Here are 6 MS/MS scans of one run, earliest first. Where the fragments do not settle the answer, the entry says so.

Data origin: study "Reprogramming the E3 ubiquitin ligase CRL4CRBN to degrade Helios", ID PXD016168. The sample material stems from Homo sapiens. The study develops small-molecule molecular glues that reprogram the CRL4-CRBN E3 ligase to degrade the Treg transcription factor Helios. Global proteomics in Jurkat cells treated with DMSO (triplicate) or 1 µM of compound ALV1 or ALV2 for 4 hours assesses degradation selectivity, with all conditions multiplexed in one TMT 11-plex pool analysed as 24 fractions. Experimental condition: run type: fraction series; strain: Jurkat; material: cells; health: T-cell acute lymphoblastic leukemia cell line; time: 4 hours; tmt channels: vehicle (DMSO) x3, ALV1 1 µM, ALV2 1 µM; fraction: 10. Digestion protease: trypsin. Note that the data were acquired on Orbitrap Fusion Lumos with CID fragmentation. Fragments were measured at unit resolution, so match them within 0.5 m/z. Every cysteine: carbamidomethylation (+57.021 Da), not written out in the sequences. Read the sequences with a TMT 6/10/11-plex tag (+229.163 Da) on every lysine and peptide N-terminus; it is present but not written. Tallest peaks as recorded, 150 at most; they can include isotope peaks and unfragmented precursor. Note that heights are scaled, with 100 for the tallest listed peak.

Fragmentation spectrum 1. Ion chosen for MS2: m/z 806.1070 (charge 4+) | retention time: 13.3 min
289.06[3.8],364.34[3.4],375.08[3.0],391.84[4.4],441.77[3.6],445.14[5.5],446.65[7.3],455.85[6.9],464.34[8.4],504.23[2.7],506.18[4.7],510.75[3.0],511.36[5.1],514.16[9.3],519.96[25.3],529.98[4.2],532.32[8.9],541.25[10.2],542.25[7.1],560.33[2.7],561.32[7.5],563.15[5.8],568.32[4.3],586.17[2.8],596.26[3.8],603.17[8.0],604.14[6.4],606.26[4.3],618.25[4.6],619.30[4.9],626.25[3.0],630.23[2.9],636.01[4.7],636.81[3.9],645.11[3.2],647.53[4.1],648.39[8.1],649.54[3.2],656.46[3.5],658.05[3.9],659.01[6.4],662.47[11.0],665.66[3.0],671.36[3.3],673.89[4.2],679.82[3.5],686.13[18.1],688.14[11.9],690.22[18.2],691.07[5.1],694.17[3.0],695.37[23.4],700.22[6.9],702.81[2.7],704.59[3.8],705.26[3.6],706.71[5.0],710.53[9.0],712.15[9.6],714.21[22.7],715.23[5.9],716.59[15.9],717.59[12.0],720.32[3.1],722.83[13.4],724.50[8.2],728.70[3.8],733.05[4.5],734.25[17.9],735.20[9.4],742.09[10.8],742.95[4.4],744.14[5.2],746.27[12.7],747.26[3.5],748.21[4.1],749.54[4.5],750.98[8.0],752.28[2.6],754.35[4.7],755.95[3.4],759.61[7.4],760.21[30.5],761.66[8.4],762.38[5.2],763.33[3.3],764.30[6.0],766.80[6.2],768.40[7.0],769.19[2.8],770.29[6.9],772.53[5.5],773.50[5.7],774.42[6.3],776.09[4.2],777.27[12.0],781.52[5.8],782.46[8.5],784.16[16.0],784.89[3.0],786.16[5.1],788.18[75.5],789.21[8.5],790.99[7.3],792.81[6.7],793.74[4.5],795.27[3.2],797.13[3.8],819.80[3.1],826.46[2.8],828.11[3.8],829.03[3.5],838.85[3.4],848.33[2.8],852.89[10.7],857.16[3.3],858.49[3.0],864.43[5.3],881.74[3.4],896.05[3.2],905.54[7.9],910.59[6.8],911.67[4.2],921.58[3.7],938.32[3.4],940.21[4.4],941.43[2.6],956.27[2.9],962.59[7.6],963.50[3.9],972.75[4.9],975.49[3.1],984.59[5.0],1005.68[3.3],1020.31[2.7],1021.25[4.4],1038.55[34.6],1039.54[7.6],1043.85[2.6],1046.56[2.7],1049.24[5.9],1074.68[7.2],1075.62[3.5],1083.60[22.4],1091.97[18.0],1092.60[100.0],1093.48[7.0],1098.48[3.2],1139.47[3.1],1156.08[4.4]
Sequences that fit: {"QSSYSQQPYNN[Deamidated]QGQQQNM[Oxidation]ESSGSQGGR": "toss-up, 45%", "QSSYSQQPYNNQGQQQN[Deamidated]M[Oxidation]ESSGSQGGR": "long shot, 10%", "QSSYSQQPYNNQGQQQ[Deamidated]NM[Oxidation]ESSGSQGGR": "long shot, 10%", "QSSYSQQPYN[Deamidated]NQGQQQNM[Oxidation]ESSGSQGGR": "long shot, 10%"}
Localization is not certain.
Annotated peaks under the best match:
y6+ 561.32
y7+ +S 648.39
y9+ +ES 864.43
y15++ 784.16
y20++ 1092.60
b3+ +QSS 532.32
b4+ +Y 695.37
b5+ +S 782.46
b7+ +QQ 1038.55
b7++ 519.96
y20-H2O++ 1083.60
y7+ isotope 649.54
b7+ isotope 1039.54

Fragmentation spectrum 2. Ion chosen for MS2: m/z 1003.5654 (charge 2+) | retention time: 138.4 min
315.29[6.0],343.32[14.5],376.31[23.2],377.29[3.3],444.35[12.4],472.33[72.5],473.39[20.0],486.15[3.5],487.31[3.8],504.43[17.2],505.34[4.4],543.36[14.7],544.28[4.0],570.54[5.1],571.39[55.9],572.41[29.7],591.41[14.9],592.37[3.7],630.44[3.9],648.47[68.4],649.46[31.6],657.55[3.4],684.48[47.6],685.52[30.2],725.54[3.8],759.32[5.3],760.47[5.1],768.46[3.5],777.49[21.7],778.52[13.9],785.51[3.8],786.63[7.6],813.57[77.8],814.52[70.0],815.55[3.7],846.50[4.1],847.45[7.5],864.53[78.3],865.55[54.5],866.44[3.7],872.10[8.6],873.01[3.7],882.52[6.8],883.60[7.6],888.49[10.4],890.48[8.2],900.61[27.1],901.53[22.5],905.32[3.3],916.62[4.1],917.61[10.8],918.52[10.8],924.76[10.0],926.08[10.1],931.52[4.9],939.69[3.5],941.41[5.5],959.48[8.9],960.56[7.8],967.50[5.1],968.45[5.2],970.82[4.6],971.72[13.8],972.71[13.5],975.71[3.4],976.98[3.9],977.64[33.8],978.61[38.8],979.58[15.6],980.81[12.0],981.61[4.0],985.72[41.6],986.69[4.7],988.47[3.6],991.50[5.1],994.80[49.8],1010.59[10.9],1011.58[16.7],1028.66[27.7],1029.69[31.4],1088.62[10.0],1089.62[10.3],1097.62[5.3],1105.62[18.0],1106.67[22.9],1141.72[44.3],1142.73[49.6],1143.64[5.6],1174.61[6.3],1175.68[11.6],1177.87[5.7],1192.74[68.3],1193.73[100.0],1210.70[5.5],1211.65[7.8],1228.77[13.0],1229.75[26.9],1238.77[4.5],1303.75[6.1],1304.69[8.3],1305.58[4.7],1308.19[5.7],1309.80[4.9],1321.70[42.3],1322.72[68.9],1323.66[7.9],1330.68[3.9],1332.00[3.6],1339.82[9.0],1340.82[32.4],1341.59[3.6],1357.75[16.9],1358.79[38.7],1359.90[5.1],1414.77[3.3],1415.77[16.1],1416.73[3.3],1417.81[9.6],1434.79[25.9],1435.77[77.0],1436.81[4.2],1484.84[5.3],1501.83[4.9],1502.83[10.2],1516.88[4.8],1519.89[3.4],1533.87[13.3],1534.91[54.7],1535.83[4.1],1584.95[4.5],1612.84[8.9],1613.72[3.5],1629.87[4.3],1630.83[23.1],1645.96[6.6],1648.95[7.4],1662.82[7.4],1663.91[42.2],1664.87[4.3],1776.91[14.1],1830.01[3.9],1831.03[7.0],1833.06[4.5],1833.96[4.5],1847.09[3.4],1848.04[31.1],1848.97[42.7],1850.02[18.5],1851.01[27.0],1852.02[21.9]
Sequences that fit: {"LEVLESQLSEGSQK picked at isotope +1": "near certain, 99%"}
Molecular formula: C81[13C]8H151N19[15N]2O30
Explained intensity: 45%
Annotated peaks:
y1+ +K 376.31
y2+ +Q 504.43
y3+ +S 591.41
y4+ +G 648.47
y5+ +E 777.49
y6+ +S 864.53
y7+ +L 977.64
y8+ +Q 1105.62
y9+ +S 1192.74
y10+ +E 1321.70
y11+ +L 1434.79
y12+ +V 1533.87
b1+ +L 343.32
b2+ +E 472.33
b3+ +V 571.39
b4+ +L 684.48
b5+ +E 813.57
b6+ +S 900.61
b7+ +Q 1028.66
b8+ +L 1141.72
b9+ +S 1228.77
b10+ +E 1357.75
b11+ +G 1414.77
b12+ +S 1501.83
b13+ +Q 1629.87
y2-NH3+ 487.31
y4-H2O+ 630.44
y6-H2O+ 846.50
y6-NH3+ 847.45
y8-NH3+ 1088.62
y9-H2O+ 1174.61
y9-NH3+ 1175.68
y10-H2O+ 1303.75
y10-NH3+ 1304.69
y11-NH3+ 1417.81
y12-NH3+ 1516.88
y13-NH3+ 1645.96
b6-H2O+ 882.52
b7-H2O+ 1010.59
b7-NH3+ 1011.58
b9-H2O+ 1210.70
b9-NH3+ 1211.65
b10-H2O+ 1339.82
b12-NH3+ 1484.84
b13-NH3+ 1612.84
a1+ 315.29
a2+ 444.35
a3+ 543.36
a5+ 785.51
y1+ isotope 377.29
b2+ isotope 473.39
y2+ isotope 505.34
y3+ isotope 592.37
y4+ isotope 649.46
y5+ isotope 778.52
y6+ isotope 865.55
y10-NH3+ isotope 1305.58
b13-NH3+ isotope 1613.72

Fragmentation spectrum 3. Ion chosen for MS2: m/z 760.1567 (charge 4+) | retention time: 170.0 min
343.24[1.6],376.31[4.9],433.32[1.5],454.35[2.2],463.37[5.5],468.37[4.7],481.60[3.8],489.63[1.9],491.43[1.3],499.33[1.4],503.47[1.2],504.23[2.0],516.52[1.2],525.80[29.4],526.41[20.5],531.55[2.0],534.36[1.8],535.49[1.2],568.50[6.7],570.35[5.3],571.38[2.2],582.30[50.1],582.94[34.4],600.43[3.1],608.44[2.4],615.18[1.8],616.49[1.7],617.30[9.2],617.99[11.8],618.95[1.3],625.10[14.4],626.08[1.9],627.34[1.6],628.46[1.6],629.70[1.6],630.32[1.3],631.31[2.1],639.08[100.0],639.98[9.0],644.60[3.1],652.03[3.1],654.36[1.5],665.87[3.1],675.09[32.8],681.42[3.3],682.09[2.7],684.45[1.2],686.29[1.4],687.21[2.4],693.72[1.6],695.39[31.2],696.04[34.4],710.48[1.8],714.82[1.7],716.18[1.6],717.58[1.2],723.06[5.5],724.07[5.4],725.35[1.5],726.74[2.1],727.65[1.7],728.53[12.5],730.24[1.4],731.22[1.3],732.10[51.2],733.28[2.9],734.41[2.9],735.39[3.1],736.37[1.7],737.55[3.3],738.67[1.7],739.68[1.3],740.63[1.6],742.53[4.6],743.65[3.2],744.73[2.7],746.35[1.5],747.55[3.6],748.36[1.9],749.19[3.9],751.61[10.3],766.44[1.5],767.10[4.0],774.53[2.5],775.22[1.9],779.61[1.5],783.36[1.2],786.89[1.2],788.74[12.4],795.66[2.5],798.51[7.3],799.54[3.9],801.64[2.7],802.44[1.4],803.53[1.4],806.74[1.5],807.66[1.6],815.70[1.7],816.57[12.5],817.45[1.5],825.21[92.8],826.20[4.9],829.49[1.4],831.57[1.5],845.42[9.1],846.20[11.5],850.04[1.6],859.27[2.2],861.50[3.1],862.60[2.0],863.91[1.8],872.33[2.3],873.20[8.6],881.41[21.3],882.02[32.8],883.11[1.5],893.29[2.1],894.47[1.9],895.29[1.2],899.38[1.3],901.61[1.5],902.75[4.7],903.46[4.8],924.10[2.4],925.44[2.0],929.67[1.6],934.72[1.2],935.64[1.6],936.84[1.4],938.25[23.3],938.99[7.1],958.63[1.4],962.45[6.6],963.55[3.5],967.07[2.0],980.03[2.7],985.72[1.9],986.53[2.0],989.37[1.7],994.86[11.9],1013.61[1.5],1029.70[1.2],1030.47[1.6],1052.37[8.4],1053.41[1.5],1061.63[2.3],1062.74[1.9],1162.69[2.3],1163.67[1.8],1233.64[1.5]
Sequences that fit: {"IVGAPMHDLLLWNN[Deamidated]ATVTTCHSK": "likely, 80%", "IVGAPMHDLLLWN[Deamidated]NATVTTCHSK": "long shot, 15%"}
Localization is not certain.
Annotated peaks under the best match:
y1+ +K 376.31
y2+ +S 463.37
y3+ +H 600.43
y5+ +TC 861.50
y6+ +T 962.45
y7+ +V 1061.63
y8+ +T 1162.69
y9++ +A 617.30
y10++ +N[Deamidated] 675.09
y11++ +N 732.10
y12++ +W 825.21
y13++ +L 881.41
y14++ +L 938.25
y15++ +L 994.86
y16++ +D 1052.37
b4+ 570.35
b6+ +PM 798.51
b8++ +HD 525.80
b10++ +LL 639.08
b11++ +L 695.39
b12++ +W 788.74
b13++ +N 845.42
b4+ isotope 571.38
b6+ isotope 799.54
y5+ isotope 862.60
y6+ isotope 963.55
y7+ isotope 1062.74

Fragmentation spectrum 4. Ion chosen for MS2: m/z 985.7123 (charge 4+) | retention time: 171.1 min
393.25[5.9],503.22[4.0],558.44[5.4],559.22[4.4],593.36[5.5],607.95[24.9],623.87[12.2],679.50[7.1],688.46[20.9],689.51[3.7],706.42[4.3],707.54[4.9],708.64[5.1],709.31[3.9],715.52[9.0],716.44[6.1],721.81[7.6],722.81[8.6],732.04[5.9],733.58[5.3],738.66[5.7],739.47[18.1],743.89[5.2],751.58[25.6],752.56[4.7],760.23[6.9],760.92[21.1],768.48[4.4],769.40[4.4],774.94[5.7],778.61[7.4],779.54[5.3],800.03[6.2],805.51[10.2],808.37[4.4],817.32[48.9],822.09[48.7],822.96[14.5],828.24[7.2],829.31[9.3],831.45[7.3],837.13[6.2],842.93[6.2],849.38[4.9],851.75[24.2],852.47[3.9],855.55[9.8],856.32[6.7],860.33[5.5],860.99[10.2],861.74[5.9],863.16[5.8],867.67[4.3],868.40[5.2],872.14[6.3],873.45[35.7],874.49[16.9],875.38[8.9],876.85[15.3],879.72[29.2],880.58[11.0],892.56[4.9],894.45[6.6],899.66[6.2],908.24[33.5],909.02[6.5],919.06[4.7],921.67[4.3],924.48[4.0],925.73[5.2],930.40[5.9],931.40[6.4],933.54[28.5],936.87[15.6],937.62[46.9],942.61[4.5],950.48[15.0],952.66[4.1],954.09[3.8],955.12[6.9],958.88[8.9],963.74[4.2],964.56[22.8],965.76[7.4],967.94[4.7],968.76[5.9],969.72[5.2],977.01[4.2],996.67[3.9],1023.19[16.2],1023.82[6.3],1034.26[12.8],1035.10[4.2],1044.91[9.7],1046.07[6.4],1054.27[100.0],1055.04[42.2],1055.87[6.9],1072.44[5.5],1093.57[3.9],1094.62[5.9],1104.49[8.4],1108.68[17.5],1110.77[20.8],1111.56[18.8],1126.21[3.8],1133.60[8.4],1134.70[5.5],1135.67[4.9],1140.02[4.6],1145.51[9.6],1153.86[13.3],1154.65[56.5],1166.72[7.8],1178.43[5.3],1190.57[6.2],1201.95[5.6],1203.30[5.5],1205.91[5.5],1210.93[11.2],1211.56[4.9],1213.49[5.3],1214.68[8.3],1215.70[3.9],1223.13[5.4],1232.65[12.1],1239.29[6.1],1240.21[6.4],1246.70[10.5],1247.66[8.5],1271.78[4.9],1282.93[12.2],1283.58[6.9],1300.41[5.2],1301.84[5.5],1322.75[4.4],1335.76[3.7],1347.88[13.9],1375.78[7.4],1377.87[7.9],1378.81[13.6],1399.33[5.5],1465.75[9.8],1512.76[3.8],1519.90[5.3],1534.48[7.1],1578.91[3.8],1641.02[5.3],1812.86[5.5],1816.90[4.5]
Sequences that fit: {"QDLEGTPYLESGISLFSDDPESDPSEDRAPESAR picked at isotope +1": "very likely, 90%"}
Molecular formula: C164[13C]4H257N42[15N]O66
Explained intensity: 30%
Annotated peaks:
y11+ 1214.68
y11++ 607.95
y15++ 822.09
y16++ +D 879.72
y17++ +D 936.87
y19++ +FS 1054.27
y20++ +L 1110.77
y21++ +S 1153.86
y22++ +I 1210.93
y24++ +SG 1282.93
y28+++ 1023.19
b4+ 715.52
b6+ +GT 873.45
b8+ +PY 1133.60
b9+ +L 1246.70
b9++ 623.87
b10+ +E 1375.78
b10++ 688.46
b17++ 1034.26
y19-H2O++ 1044.91
y24+++ or b6-H2O+ 855.55
b6+ isotope 874.49
b8+ isotope 1134.70
y11+ isotope 1215.70
b9+ isotope 1247.66

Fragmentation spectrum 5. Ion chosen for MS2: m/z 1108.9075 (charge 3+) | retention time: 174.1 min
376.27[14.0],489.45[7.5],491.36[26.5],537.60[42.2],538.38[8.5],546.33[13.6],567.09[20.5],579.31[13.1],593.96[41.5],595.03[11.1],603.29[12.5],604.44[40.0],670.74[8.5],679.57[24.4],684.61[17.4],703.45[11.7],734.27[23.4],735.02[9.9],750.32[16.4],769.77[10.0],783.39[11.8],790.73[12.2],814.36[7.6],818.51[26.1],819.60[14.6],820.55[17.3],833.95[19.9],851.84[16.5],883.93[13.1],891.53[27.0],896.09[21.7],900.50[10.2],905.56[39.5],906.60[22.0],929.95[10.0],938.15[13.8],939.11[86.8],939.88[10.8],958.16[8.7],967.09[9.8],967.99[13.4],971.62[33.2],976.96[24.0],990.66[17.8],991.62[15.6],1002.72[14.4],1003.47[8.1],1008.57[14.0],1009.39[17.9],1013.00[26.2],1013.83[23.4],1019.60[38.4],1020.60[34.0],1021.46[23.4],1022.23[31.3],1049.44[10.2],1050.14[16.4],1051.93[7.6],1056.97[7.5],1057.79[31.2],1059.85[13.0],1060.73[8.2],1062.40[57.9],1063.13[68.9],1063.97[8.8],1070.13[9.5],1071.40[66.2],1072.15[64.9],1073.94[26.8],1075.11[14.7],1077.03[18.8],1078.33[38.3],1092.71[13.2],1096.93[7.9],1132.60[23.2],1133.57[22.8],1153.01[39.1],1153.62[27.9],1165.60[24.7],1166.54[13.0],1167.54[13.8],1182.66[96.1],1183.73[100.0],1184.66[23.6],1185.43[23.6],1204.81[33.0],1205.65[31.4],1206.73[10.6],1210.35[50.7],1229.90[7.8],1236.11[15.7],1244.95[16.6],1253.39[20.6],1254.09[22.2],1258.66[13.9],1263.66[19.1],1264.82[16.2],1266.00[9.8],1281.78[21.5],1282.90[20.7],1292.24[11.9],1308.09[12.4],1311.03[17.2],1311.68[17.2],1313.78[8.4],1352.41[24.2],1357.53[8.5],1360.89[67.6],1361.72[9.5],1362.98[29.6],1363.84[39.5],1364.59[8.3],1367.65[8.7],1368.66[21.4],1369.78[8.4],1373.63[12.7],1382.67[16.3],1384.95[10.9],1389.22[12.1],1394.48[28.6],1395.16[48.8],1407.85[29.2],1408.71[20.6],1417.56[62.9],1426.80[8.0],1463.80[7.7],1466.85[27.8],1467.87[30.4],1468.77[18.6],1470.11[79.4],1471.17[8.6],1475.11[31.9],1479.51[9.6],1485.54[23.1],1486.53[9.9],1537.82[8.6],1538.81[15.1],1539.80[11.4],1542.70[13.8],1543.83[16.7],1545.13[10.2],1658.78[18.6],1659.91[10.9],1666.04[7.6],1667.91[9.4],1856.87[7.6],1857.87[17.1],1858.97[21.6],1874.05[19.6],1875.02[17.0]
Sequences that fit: {"HPDLQGITIYVAQ[Deamidated]DCTVYNSDVIDK picked at isotope +1": "toss-up, 50%", "HPDLQ[Deamidated]GITIYVAQDCTVYNSDVIDK picked at isotope +1": "toss-up, 40%"}
Annotated peaks under the best match:
y1+ +K 376.27
y2+ +D 491.36
y3+ +I 604.44
y4+ +V 703.45
y5+ +D 818.51
y6+ +S 905.56
y7+ +N 1019.60
y8+ +Y 1182.66
y9+ +V 1281.78
y10+ +T 1382.67
y11+ +C 1542.70
y14+ +AQ[Deamidated]D 1857.87
y18++ 1167.54
y24++ 1479.51
b3+ +HPD 579.31
b7+ 990.66
b8++ +T 546.33
b9+ +I 1204.81
b10++ +Y 684.61
b11+ +V 1466.85
b12+ +A 1537.82
b12++ 769.77
b13++ +Q[Deamidated] 833.95
b14++ +D 891.53
b15++ +C 971.62
b16++ +T 1022.23
b17++ +V 1071.40
b18++ +Y 1153.01
b19++ +N 1210.35
b22++ +SDV 1360.89
b23++ +I 1417.56
b24++ +D 1475.11
y8-NH3+ 1165.60
b5+ or y12-H2O++ 820.55
y5+ isotope 819.60
y6+ isotope 906.60
y8-NH3+ isotope 1166.54
b9+ isotope 1205.65
y9+ isotope 1282.90
b11+ isotope 1467.87
y14+ isotope 1858.97

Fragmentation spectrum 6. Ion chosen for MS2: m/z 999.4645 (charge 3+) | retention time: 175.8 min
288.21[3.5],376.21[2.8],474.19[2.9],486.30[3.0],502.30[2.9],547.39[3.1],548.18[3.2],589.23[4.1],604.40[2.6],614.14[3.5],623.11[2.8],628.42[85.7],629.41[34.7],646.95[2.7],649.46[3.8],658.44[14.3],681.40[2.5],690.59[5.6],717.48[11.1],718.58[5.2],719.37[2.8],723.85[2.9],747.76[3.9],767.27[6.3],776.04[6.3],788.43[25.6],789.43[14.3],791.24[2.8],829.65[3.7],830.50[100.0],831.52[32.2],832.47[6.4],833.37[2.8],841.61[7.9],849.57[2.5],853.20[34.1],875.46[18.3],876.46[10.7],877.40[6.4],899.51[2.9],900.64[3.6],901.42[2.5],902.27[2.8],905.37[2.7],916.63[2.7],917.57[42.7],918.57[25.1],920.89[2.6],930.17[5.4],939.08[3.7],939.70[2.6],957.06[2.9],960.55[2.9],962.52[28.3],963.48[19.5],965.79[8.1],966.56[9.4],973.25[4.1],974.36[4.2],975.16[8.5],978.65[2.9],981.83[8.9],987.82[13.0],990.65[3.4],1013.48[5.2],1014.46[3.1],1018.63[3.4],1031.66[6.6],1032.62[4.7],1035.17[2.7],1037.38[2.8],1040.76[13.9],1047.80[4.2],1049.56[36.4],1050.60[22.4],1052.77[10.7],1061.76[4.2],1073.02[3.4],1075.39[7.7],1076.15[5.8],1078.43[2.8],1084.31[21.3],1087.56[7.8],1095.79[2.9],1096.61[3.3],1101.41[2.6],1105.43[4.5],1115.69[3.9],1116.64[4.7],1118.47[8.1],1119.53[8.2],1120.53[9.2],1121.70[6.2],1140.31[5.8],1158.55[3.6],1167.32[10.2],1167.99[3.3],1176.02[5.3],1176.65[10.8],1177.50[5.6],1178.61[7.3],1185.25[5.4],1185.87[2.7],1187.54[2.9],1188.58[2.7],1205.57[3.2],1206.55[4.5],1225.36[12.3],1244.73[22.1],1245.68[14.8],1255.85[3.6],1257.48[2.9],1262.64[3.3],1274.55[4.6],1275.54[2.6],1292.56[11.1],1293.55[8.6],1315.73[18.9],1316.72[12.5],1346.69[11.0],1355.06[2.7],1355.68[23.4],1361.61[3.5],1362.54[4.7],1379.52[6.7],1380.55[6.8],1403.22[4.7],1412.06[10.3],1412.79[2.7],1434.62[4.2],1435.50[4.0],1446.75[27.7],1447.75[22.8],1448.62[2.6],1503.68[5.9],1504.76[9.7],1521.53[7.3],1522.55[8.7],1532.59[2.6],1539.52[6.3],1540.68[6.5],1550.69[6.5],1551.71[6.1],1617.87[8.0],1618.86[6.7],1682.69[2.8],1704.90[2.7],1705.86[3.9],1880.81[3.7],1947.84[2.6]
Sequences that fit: {"GMEGLISPTEAMGNSN[Deamidated]GASSSCPGWLR": "very likely, 95%"}
Molecular formula: C121[13C]4H199N34[15N]O44S3
Explained intensity: 62%
Annotated peaks:
y2+ +LR 288.21
y5+ +PGW 628.42
y6+ +C 788.43
y7+ +S 875.46
y8+ +S 962.52
y9+ +S 1049.56
y10+ +A 1120.53
y12+ +N[Deamidated]G 1292.56
y15+ +GNS 1550.69
y15++ 776.04
y16++ +M 841.61
y20++ 1040.76
y21++ +S 1084.31
b3+ +GME 547.39
b4+ +G 604.40
b5+ +L 717.48
b6+ +I 830.50
b7+ +S 917.57
b9+ +PT 1115.69
b10+ +E 1244.73
b11+ +A 1315.73
b11++ 658.44
b12+ +M 1446.75
b14+ +GN 1617.87
b15+ +S 1704.90
b15++ 853.20
b26++ 1412.06
b7-H2O+ 899.51
b18-H2O++ 965.79
b20-H2O++ 1052.77
y5+ isotope 629.41
b5+ isotope 718.58
y6+ isotope 789.43
b6+ isotope 831.52
y7+ isotope 876.46
b7+ isotope 918.57
y8+ isotope 963.48
y9+ isotope 1050.60
y10+ isotope 1121.70
b10+ isotope 1245.68
y12+ isotope 1293.55
b11+ isotope 1316.72
b12+ isotope 1447.75
y15+ isotope 1551.71
b14+ isotope 1618.86